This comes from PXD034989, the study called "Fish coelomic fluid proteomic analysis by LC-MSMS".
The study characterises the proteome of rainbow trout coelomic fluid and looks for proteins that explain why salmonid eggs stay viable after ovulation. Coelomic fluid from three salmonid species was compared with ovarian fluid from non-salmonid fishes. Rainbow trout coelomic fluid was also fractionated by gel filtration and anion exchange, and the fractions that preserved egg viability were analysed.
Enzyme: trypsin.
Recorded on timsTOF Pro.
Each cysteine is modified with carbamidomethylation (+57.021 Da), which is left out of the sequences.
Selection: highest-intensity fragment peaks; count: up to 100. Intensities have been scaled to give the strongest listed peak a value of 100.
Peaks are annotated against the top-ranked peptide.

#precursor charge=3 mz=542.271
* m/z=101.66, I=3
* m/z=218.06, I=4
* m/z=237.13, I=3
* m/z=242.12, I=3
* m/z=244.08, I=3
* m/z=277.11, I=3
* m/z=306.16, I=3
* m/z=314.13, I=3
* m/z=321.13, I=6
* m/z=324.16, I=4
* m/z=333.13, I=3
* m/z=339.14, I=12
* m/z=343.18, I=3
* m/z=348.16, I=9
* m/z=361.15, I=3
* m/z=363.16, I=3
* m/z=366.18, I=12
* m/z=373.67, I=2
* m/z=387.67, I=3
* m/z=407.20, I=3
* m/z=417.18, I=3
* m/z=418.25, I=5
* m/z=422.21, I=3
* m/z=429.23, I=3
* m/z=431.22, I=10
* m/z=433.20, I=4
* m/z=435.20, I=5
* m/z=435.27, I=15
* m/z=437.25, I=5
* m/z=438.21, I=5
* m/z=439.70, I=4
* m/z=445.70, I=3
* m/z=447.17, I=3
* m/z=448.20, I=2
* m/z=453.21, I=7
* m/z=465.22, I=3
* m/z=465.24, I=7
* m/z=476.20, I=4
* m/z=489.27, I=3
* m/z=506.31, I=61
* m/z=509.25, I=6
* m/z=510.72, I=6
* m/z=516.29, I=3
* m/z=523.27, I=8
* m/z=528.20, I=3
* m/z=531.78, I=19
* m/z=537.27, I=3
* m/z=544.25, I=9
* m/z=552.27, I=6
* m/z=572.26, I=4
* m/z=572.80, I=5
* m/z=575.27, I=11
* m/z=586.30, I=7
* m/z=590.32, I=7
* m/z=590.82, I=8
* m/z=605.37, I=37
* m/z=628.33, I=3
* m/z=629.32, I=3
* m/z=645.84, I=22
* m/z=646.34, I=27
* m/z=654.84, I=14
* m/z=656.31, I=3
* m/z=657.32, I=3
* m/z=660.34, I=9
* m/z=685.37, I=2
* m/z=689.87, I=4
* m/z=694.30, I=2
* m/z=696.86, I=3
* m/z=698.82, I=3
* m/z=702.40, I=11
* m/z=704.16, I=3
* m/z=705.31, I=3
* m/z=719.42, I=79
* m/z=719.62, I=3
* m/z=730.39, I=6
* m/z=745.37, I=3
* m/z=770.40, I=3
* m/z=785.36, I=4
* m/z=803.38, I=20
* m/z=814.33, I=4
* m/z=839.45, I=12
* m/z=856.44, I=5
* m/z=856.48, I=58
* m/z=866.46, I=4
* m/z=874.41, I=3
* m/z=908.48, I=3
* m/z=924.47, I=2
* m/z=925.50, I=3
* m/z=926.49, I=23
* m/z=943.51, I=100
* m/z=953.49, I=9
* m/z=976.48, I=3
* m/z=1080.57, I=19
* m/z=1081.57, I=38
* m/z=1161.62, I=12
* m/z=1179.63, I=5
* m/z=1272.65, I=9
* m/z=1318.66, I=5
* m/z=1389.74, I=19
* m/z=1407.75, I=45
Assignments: 435.27 y3 +FIR; 506.31 y4 +A; 605.37 y5 +V; 719.42 y6 +N; 856.48 y7 +H; 943.51 y8 +S; 1080.57 y9 +H; 1179.63 y10 +V; 590.32 y10(2+); 654.84 y11(2+) +E; 1407.75 y12 +V; 218.06 b2 +GC; 510.72 b9(2+); 702.40 y6-NH3; 839.45 y7-NH3; 925.50 y8-H2O; 926.49 y8-NH3; 531.78 y9-H2O(2+); 1161.62 y10-H2O; 645.84 y11-H2O(2+); 1389.74 y12-H2O; 237.13 internal-VH; 306.16 internal-VHS-H2O; 324.16 internal-VHS; 339.14 internal-SHN; 348.16 internal-EVH-H2O; 366.18 internal-EVH; 438.21 internal-SHNV; 453.21 internal-EVHS; 465.24 internal-VEVH; 476.20 internal-HSHN; 590.82 y10(2+) M+1; 646.34 y11-H2O(2+) M+1
Rank 1: GCVEVHSHNVAFIR
Match confidence: 0.99
Modifications: only the fixed ones
Explained intensity: 67%
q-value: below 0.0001
Stretches of unproven order: G1-C2, F12-R14